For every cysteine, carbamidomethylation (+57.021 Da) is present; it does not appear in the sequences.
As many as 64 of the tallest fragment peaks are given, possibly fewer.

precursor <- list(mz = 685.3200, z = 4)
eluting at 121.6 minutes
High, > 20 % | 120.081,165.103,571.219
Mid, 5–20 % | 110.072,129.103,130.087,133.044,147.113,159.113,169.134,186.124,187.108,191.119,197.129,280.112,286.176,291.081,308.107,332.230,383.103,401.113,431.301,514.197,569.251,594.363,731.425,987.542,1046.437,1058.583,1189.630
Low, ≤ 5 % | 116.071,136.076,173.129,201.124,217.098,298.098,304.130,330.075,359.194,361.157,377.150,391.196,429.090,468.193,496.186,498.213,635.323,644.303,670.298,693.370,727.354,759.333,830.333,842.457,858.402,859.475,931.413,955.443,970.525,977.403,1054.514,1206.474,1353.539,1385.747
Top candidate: FCSLCHATFNDPVMAQQHYVGKK
Certainty: 0.99
Modified residues: only the fixed ones
Elemental formula: C120H180N34O34S3
Monoisotopic mass: 2737.2563 Da
Bond coverage: 12 of 22
Source protein: Zinc finger protein 346 (ZNF346, Q9UL40)
Protein's organism: Homo sapiens
Observed mass: 2737.251 Da
Peak assignments: 120.081 imm F; 308.107 b2; 129.103 y1-18; 110.072 imm H; 147.113 y1; 1058.583 y9; 1189.630 y10; 169.134 PV-28 internal; 332.230 y3; 133.044 imm C(cam); 731.425 y6; 197.129 PV internal; 280.112 a2; 130.087 y1-17; 186.124 GK internal; 594.363 y5; 987.542 y8; 431.301 y4; 377.150 FND internal; 859.475 y7; 173.129 SL-28 internal; 498.213 SLCH internal; 1353.539 b11; 136.076 imm Y; 201.124 SL internal; 977.403 b8; 842.457 y7-17; 298.098 CH internal; 1385.747 y12; 970.525 y8-17; 693.370 y12(2+); 361.157 CSL internal

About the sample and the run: The sample was taken from Homo sapiens. The sample: strain: HEK293T; material: cells; method: Q Exactive, data-dependent MS/MS. The digest was prepared with trypsin. Fragmented using HCD.